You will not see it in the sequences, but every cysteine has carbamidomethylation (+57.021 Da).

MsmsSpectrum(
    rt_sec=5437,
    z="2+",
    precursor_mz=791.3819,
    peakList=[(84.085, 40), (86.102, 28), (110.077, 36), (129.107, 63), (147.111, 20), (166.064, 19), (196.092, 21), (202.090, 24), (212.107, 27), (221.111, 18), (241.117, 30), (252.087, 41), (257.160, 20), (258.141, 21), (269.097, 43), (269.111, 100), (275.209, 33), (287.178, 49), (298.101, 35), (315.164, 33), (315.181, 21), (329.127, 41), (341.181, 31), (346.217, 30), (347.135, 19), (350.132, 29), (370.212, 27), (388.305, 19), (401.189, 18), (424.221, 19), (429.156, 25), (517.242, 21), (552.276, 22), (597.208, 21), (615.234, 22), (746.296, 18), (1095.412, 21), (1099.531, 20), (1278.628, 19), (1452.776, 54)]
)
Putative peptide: MHCSVMAYDVIKK, probable
Modified residues: only the fixed ones | Theoretical neutral mass: 1580.7513 Da | Mass error: -1.3 ppm | Intensity explained: 20% | Backbone bonds with an ion: 6 of 12
Interpreted peaks: {"147.111": "y1", "241.117": "a2", "269.111": "b2", "275.209": "y2", "615.234": "b5", "746.296": "b6", "1095.412": "b9"}

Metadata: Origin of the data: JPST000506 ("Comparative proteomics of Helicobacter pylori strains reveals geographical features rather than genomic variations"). Recorded for this sample: organism: Helicobacter pylori. Protease used: trypsin.